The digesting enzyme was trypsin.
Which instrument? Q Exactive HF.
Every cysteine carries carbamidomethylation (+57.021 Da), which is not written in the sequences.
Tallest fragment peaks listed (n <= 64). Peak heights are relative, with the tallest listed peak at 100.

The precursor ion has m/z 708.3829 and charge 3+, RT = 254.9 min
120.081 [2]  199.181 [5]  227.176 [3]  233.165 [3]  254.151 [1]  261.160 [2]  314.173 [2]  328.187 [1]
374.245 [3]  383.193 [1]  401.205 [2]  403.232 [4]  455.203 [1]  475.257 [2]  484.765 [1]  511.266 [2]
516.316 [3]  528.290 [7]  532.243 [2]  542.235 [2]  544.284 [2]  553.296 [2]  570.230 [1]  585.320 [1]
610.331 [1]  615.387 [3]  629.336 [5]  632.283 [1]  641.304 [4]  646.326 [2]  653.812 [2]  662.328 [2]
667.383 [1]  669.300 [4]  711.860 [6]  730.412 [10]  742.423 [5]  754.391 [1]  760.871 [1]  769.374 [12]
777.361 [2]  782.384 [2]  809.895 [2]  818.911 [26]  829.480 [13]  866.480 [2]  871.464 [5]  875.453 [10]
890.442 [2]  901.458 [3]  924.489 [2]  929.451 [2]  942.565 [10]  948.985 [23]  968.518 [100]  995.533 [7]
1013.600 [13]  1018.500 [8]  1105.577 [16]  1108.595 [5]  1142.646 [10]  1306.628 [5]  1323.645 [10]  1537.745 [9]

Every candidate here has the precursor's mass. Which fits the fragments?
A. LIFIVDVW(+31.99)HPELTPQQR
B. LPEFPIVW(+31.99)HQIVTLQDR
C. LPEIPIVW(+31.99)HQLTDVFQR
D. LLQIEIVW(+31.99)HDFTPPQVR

Candidate A, LIFIVDVW(+31.99)HPELTPQQR.

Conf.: very likely
Peak labels:
120.081 F immonium
199.181 a2
227.176 b2
233.165 int IF-CO
261.160 int IF
314.173 int VDV
328.187 int IVD
374.245 b3
455.203 int VW(+31.99)H
475.257 int FIVD
484.765 y8^2
511.266 y4-NH3
528.290 y4
532.243 int VDVW(+31.99)
544.284 y9-H2O^2
553.296 y9^2
570.230 int DVW(+31.99)H
629.336 y5
653.812 y10-NH3^2
662.328 y10^2
711.860 y11^2
742.423 y6
769.374 y12^2
818.911 y13^2
871.464 y7
875.453 y14^2
948.985 y15^2
968.518 y8
1105.577 y9
1306.628 y10-NH3
1323.645 y10
1537.745 y12